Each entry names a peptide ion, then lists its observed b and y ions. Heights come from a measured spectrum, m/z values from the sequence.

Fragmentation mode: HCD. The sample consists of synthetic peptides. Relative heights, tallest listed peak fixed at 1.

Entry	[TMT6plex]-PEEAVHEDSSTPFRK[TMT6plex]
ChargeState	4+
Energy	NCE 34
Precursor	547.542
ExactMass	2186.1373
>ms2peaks
376.276	0.110 = y1+
388.753	0.030 = y4++
439.276	0.020 = y5++
446.740	0.260 = b6++
456.266	0.080 = b2+
478.251	0.930 = y10+++
482.793	0.040 = y6++
511.261	0.190 = b7++
526.309	0.400 = y7++
534.953	0.080 = y12+++
568.775	0.110 = b8++
577.967	0.020 = y13+++
583.822	0.610 = y8++
585.308	0.230 = b3+
604.630	0.020 = b14+++
612.291	0.030 = b9++
648.343	1.000 = y9++
655.807	0.010 = b10++
656.345	0.480 = b4+
716.873	0.420 = y10++
755.414	0.510 = b5+
766.407	0.020 = y11++
930.968	0.010 = y14++

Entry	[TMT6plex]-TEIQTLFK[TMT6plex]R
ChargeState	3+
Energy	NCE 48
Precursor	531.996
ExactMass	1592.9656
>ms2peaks
175.119	0.610 = y1+
266.692	0.010 = y2++
331.218	0.230 = b1+
340.226	0.020 = y3++
396.768	0.020 = y4++
447.292	0.010 = y5++
460.260	1.000 = b2+
511.321	0.030 = y6++
532.377	0.040 = y2+
567.863	0.050 = y7++
573.345	0.340 = b3+
632.385	0.040 = y8++
679.445	0.040 = y3+
701.403	0.220 = b4+
710.434	0.020 = b8++
792.529	0.040 = y4+
802.451	0.090 = b5+
893.577	0.040 = y5+
915.535	0.030 = b6+
1021.636	0.030 = y6+
1134.720	0.010 = y7+

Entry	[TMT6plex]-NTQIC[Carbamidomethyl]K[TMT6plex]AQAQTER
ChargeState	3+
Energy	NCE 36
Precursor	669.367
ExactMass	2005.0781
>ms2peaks
175.119	1.000 = y1+
344.213	0.213 = b1+
405.209	0.128 = y3+
445.261	0.149 = b2+
573.319	0.340 = b3+
580.833	0.106 = y8++
602.350	0.298 = b6++
604.305	0.128 = y5+
637.868	0.340 = b7++
660.848	0.340 = y9++
686.403	0.170 = b4+
701.897	0.426 = b8++
717.390	0.149 = y10++
732.363	0.085 = y6+
737.416	0.298 = b9++
781.420	0.170 = y11++
801.445	0.255 = b10++
803.401	0.234 = y7+
831.943	0.277 = y12++
846.434	0.064 = b5+
851.969	0.106 = b11++
916.490	0.553 = b12++
1320.689	0.106 = y9+

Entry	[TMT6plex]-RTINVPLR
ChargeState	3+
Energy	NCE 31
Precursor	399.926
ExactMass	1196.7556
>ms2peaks
175.119	0.778 = y1+
193.132	0.067 = y3++
193.639	0.133 = b1++
244.163	0.067 = b2++
288.203	0.133 = y2+
357.727	0.378 = b4++
385.256	1.000 = y3+
407.261	0.667 = b5++
455.787	0.311 = b6++
484.324	0.156 = y4+
487.319	0.022 = b2+
512.329	0.333 = b7++
598.367	0.267 = y5+
711.451	0.089 = y6+
714.446	0.133 = b4+
812.499	0.111 = y7+
813.514	0.156 = b5+

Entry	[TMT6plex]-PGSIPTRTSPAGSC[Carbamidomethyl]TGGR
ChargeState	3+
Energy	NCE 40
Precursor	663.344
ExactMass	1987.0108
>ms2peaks
175.119	0.810 = y1+
289.162	0.130 = y3+
384.244	0.120 = b2+
390.210	0.080 = y4+
431.695	0.230 = y9++
469.785	0.210 = b7++
471.276	0.770 = b3+
475.211	0.050 = y10++
550.240	0.070 = y5+
563.825	0.150 = b9++
584.361	1.000 = b4+
637.272	0.080 = y6+
647.869	0.070 = b11++
676.380	0.160 = b12++
694.294	0.320 = y7+
702.836	0.290 = y14++
719.896	0.210 = b13++
759.378	0.100 = y15++
765.331	0.340 = y8+
782.461	0.120 = b6+
799.912	0.080 = b14++
831.405	0.150 = y17++
862.384	0.850 = y9+
878.946	0.090 = b16++
907.457	0.570 = b17++
949.416	0.390 = y10+
1050.463	0.410 = y11+

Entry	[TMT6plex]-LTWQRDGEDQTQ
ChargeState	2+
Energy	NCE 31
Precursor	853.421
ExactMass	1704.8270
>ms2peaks
147.076	0.060 = y1+
248.124	0.090 = y2+
343.254	0.150 = b1+
376.183	0.020 = y3+
444.302	0.080 = b2+
515.288	0.190 = b6++
543.798	0.010 = b7++
608.320	0.090 = b8++
630.381	0.040 = b3+
665.833	1.000 = b9++
677.274	0.020 = y6+
729.862	0.150 = b10++
780.386	0.190 = b11++
914.541	0.010 = b5+
948.402	0.020 = y8+
1029.568	0.040 = b6+
1076.460	0.020 = y9+
1215.632	0.010 = b8+
1262.540	0.040 = y10+
1330.659	0.030 = b9+
1363.587	0.080 = y11+
1458.718	0.020 = b10+

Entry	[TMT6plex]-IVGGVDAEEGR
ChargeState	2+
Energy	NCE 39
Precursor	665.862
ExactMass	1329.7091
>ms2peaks
175.119	0.260 = y1+
232.140	0.630 = y2+
343.254	0.700 = b1+
361.183	0.340 = y3+
442.323	0.290 = b2+
490.226	0.040 = y4+
499.344	0.130 = b3+
556.366	0.220 = b4+
561.263	1.000 = y5+
655.434	0.140 = b5+
676.290	0.060 = y6+
770.461	0.570 = b6+
775.358	0.020 = y7+
832.380	0.060 = y8+
841.498	0.160 = b7+
889.401	0.300 = y9+
970.541	0.140 = b8+
988.469	0.440 = y10+
1099.583	0.080 = b9+

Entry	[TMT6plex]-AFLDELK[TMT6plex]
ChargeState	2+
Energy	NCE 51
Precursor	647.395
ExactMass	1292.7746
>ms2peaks
301.207	1.000 = b1+
376.276	0.250 = y1+
448.276	0.430 = b2+
489.360	0.100 = y2+
561.360	0.100 = b3+
618.402	0.070 = y3+
676.387	0.420 = b4+
733.429	0.030 = y4+
805.429	0.040 = b5+
846.513	0.020 = y5+

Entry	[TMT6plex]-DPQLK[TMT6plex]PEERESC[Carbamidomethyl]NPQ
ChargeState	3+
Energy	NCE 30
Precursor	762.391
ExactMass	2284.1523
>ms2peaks
147.076	0.100 = y1+
244.129	0.690 = y2+
345.197	1.000 = b1+
358.172	0.030 = y3+
520.829	0.520 = b5++
570.308	0.040 = b3+
633.877	0.170 = b7++
683.393	0.050 = b4+
698.398	0.090 = b8++
776.448	0.020 = b9++
801.891	0.050 = y11++
858.433	0.030 = y12++
884.486	0.030 = b11++
890.378	0.040 = y7+
964.501	0.030 = b12++
970.989	0.750 = y14++
1019.421	0.060 = y8+
1021.523	0.260 = b13++
1245.516	0.140 = y10+

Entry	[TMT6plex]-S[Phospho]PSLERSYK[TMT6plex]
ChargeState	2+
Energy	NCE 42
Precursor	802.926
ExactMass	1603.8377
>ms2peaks
376.276	1.000 = y1+
391.740	0.270 = y4++
397.169	0.230 = b1+
456.261	0.040 = y5++
512.803	0.070 = y6++
539.339	0.430 = y2+
604.845	0.900 = y8++
626.371	0.740 = y3+
782.472	0.350 = y4+
911.515	0.070 = y5+
1208.684	0.270 = y8+

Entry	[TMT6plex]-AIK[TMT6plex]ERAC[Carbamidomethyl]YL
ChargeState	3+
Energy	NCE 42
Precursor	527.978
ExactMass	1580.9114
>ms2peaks
132.102	0.357 = y1+
295.165	0.357 = y2+
301.207	0.679 = b1+
386.278	1.000 = b3++
414.291	0.250 = b2+
450.800	1.000 = b4++
528.850	0.071 = b5++
564.369	0.357 = b6++
584.821	0.196 = y7++
641.363	0.179 = y8++
644.384	0.071 = b7++
682.334	0.250 = y5+
811.377	0.089 = y6+

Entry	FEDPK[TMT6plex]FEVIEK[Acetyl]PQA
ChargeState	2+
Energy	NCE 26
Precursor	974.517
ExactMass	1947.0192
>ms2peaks
218.114	0.040 = y2+
315.166	1.000 = y3+
485.272	0.100 = y4+
611.321	0.030 = b8++
614.314	0.010 = y5+
667.863	0.010 = b9++
732.385	0.020 = b10++
817.437	0.130 = b11++
836.461	0.010 = y12++
846.456	0.020 = b5+
865.964	0.020 = b12++
900.983	0.020 = y13++
993.524	0.020 = b6+
1122.567	0.040 = b7+
1221.635	0.070 = b8+
1334.719	0.090 = b9+
1463.762	0.090 = b10+
1633.867	0.250 = b11+

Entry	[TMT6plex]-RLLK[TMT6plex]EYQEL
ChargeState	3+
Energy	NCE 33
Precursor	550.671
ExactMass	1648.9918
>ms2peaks
132.102	0.565 = y1+
193.639	0.217 = b1++
250.181	0.043 = b2++
261.145	0.087 = y2+
306.723	0.087 = b3++
386.271	0.087 = b1+
389.203	0.043 = y3+
485.352	0.174 = b4++
549.874	1.000 = b5++
552.266	0.043 = y4+
631.405	0.522 = b6++
695.435	0.783 = b7++
759.956	0.522 = b8++